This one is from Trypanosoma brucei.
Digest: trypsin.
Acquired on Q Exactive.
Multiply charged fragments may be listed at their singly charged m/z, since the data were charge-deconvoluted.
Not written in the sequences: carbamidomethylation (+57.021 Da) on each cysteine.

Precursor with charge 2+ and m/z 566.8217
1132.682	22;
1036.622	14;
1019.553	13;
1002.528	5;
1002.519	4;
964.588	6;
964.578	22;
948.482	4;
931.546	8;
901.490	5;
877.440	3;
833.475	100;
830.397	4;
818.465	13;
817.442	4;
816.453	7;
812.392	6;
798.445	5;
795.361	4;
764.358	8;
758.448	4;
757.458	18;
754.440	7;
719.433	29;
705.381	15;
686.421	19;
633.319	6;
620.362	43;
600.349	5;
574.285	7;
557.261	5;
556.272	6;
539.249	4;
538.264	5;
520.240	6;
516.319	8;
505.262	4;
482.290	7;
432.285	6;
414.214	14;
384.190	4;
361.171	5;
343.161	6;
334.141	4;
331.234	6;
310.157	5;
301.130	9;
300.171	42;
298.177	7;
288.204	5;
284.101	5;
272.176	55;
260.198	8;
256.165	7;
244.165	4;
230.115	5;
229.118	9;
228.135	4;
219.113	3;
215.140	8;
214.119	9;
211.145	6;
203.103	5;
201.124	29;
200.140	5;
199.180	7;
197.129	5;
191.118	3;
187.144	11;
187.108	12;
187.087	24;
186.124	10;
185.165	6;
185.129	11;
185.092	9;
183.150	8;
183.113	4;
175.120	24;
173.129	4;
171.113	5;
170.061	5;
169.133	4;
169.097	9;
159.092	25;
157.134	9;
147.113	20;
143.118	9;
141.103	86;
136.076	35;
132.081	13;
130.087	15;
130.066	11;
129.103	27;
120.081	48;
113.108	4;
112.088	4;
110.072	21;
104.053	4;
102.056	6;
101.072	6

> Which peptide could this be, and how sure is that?
LWNVTSTAIK
Estimated probability: 0.99

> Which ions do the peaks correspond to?
147.11 = y(1); 260.20 = y(2); 331.23 = y(3); 432.29 = y(4); 620.36 = y(6); 719.43 = y(7); 833.48 = y(8); 1019.55 = y(9); 300.17 = b(2); 414.21 = b(3); 129.10 = y(1)-18; 130.09 = y(1)-17; 816.45 = y(8)-17; 1002.53 = y(9)-17; 272.18 = a(2); 361.17 = int(TSTA); 159.09 = imm(W)

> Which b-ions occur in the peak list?
b2 and b3.

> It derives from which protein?
SET domain-containing protein (Tb09.211.1620, Q38DZ4), residues 847 to 856.

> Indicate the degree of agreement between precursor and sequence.
The calculated m/z is 566.8217, so the error is 0.0 ppm.